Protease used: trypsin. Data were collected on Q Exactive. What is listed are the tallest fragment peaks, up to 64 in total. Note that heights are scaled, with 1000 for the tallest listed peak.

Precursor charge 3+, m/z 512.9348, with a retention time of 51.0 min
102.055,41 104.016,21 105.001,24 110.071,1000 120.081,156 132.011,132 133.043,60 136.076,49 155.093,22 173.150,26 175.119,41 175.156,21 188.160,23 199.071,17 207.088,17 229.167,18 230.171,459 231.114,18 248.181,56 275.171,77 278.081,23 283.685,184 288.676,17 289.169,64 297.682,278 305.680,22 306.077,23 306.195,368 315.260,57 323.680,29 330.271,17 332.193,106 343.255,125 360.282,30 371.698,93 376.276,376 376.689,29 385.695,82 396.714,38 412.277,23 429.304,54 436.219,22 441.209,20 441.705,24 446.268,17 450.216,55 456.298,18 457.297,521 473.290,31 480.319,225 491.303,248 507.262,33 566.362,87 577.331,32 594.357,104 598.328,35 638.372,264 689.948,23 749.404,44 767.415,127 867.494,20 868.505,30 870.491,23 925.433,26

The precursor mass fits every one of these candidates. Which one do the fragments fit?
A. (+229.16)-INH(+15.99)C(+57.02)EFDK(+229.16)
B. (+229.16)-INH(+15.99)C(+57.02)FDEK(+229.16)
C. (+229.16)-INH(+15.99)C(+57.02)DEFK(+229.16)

Choice A ((+229.16)-INH(+15.99)C(+57.02)EFDK(+229.16)). Compare the matched b and y ions: 9 for A, 6 for B and 6 for C.

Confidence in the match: 90%
Peak annotations: imm. E at 102.055 | imm. H at 110.071 | imm. F at 120.081 | imm. C(cam) at 133.043 | intact tag at 230.171 | b3^2+ at 305.680 | a1 at 315.260 | b1 at 343.255 | y1 at 376.276 | b4-H2O^2+ at 376.689 | b4^2+ at 385.695 | a2 at 429.304 | b5-H2O^2+ at 441.209 | b5-NH3^2+ at 441.705 | b5^2+ at 450.216 | b2 at 457.297 | y2-H2O at 473.290 | y2 at 491.303 | prec-NH3^3+ at 507.262 | y3 at 638.372 | y4-H2O at 749.404 | y4 at 767.415